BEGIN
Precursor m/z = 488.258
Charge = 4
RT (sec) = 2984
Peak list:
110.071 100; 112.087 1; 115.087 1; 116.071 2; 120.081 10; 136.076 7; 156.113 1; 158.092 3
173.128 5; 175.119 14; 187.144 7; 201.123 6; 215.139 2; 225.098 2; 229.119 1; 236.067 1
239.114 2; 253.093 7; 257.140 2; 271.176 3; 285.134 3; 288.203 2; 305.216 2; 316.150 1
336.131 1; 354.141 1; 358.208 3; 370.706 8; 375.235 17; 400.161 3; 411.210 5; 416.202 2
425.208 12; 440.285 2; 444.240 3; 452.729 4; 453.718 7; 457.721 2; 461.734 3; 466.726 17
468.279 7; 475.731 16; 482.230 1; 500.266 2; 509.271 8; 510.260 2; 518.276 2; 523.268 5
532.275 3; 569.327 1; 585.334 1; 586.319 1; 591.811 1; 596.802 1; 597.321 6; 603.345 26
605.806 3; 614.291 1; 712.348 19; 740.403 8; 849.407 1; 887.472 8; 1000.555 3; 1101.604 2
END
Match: [TMTpro]-YEDHTIFHDISLR [very strong]
Elemental formula: C82[13C]7H133N21[15N]2O26 | Calculated mass: 1948.9968 Da | Cleavages seen: 11 of 12 | Protein: Small ribosomal subunit protein uS5m (MRPS5, P82675) | Location: 285-297 | Species: Homo sapiens | Measured neutral mass: 1949.003 Da
Ions assigned:
mz,ion
110.071,Imm-H
112.087,Imm-R-NH3
120.081,Imm-F
136.076,Imm-Y
158.092,y(1)-NH3
173.128,internal IS-CO
175.119,y(1)
187.144,internal TI-CO
201.123,internal IS
215.139,internal TI
225.098,internal DH-CO
229.119,internal DI
239.114,internal HT
253.093,internal DH
257.140,internal FH-CO
271.176,y(2)-NH3
285.134,internal FH
288.203,y(2)
305.216,tag ion
316.150,internal DIS
336.131,internal DHT-H2O
354.141,internal DHT
358.208,y(3)-NH3
370.706,y(6)²⁺
375.235,y(3)
400.161,internal FHD
416.202,b(4)-H2O²⁺
425.208,b(4)²⁺
440.285,a(1)
444.240,y(7)²⁺
466.726,b(5)-H2O²⁺
468.279,b(1)
475.731,b(5)²⁺
523.268,b(6)-H2O²⁺
532.275,b(6)²⁺
569.327,a(2)
585.334,y(5)-H2O
586.319,y(5)-NH3
596.802,b(7)-H2O²⁺
597.321,b(2)
603.345,y(5)
605.806,b(7)²⁺
712.348,b(3)
740.403,y(6)
849.407,b(4)
887.472,y(7)
1000.555,y(8)
1101.604,y(9)

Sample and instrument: Sample: Homo sapiens. Sample details: material: cells. Proteolytic enzyme: trypsin. Fragmentation by HCD.